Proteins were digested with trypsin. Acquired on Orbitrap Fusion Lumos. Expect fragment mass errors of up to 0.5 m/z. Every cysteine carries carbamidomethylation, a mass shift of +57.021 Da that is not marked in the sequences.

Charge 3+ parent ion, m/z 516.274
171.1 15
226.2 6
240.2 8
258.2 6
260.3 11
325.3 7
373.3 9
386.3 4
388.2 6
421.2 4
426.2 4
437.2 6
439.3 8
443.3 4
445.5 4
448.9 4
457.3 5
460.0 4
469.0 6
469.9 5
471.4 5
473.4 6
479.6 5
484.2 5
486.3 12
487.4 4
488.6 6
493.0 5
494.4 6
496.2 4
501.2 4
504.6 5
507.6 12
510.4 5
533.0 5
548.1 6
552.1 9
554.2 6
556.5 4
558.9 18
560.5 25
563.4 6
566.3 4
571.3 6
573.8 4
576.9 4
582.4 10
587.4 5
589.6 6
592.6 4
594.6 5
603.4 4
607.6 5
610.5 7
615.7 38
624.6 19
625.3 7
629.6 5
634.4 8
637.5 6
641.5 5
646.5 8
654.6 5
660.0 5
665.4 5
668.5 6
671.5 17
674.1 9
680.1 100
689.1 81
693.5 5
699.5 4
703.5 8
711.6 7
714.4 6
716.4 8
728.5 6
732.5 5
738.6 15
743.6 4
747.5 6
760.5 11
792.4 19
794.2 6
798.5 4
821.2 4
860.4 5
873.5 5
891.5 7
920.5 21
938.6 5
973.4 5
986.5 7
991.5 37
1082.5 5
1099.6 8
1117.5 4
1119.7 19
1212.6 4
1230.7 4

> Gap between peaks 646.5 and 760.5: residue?
It works out to 114.0, which fits asparagine (N) (residue mass 114.0).

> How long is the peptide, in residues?
13 amino acid residues.

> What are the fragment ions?
y2 +LK (260.3), y3 +L (373.3), y4 +L (486.3), y5 +C (646.5), y6 +N (760.5), y7 +C (920.5), y8 +A (991.5), y9 +K (1119.7), y9^2+ (560.5), y10^2+ +Q (624.6), y11^2+ +E (689.1), y12^2+ +V (738.6), b2 +AV (171.1), y9-17^2+ (552.1), y11-18^2+ (680.1), y4 M+1 (487.4)

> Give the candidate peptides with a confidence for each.
AVEQKACNCLLLK, firm, 99%

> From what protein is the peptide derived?
Beta-enolase (ENO3, A0ABM5EJR9), residues 331 to 343.